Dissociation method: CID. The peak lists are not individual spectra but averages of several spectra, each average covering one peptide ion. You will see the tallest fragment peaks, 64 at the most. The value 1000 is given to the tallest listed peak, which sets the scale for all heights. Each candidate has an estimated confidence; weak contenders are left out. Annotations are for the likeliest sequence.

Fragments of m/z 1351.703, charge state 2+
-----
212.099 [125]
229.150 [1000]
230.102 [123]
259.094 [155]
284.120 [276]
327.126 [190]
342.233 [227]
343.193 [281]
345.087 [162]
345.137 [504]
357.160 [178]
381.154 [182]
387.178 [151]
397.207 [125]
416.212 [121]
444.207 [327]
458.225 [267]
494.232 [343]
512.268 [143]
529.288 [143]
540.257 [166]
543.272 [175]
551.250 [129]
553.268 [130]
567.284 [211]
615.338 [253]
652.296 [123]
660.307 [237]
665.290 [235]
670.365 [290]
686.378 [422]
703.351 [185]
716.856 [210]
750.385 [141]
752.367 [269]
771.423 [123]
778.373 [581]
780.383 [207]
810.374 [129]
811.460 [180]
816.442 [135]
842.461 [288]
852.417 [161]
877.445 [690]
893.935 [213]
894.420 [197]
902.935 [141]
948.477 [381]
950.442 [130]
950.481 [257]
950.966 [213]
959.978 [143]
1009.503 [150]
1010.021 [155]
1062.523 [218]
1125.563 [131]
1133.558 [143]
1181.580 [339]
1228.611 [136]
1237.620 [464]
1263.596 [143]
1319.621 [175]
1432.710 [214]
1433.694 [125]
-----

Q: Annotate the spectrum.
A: 229.150: y2, 342.233: y3, 686.378: y6, 381.154: b4, 494.232: b5, 551.250: b6, 665.290: b7, 778.373: b8, 877.445: b9, 948.477: b10, 1062.523: b11, 1133.558: b12, 1319.621: b14, 660.307: b14^2, 1432.710: b15, 716.856: b15^2, 752.367: b16^2, 852.417: b18^2, 902.935: b19^2, 1237.620: b25^2, 893.935: b19-H2O^2, 894.420: b19-NH3^2, 950.481: b20-H2O^2, 950.966: b20-NH3^2, 1228.611: b25-H2O^2, 750.385: a8, 327.126: internal DTQ-H2O, 343.193: internal TQI, 345.137: internal DTQ, 444.207: internal VDTQ, 458.225: internal DTQI, 1433.694: b15+i

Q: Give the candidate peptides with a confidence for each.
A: HAGDLGNIVANAEGIAEATIVDTQIPL
ID confidence: almost certain, 99%
Alternative assignments: none

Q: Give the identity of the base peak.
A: m/z 229.150 = y2; the last 2 residues (PL), charge 1+.

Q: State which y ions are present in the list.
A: y2, y3 and y6.